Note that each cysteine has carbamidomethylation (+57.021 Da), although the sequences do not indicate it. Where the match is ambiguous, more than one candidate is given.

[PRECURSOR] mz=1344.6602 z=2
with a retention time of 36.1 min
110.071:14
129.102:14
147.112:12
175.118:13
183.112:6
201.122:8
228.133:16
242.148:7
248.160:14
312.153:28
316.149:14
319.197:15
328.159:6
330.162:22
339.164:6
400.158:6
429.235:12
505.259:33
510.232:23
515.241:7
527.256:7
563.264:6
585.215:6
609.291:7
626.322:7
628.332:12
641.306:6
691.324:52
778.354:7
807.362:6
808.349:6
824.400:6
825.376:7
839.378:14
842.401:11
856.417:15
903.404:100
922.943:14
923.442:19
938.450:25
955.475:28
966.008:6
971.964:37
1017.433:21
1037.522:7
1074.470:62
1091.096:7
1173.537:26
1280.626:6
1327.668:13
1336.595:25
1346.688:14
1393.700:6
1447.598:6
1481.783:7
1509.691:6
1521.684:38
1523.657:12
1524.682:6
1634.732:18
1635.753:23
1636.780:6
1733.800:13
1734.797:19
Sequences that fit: {"ISEVQANNVVLGQYVGNPDGEGEATK": "99%"}
Modifications: none; Calculated monoisotopic mass: 2687.3039 Da; Error: +0.7 ppm; Explained intensity: 65%; Bonds covered: 17 of 25; Residues the ladder does not order: I1-S2, Q5-A6, V10-L11, G12-Q13, P18-D19, G20-E21, G22-E23
Peak labels: 903.404 [y9]; 1074.470 [y11]; 691.324 [y7]; 1521.684 [y15]; 505.259 [y5]; 312.153 [b3-H2O]; 955.475 [b9]; 1173.537 [y12]; 1336.595 [y13]; 938.450 [b9-NH3]; 330.162 [b3]; 1017.433 [y10]; 1734.797 [y17 M+1]; 228.133 [int(VQ)]; 319.197 [y3]; 856.417 [b8]; 129.102 [y1-H2O]; 248.160 [y2]; 839.378 [b8-NH3]; 316.149 [int(SEV)]; 1733.800 [y17]; 429.235 [b4]; 147.112 [y1]; 628.332 [b6]; 201.122 [b2]; 1037.522 [b10-NH3]; 328.159 [int(NNV)]; 183.112 [b2-H2O]; 585.215 [int(PDGEGE)]

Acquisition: Sample from Homo sapiens. Conditions of this sample: run type: fraction series; strain: MHCC97H; material: cells; health: hepatocellular carcinoma; method: Q Exactive, data-dependent LC-MS/MS. Which fragmentation method? HCD.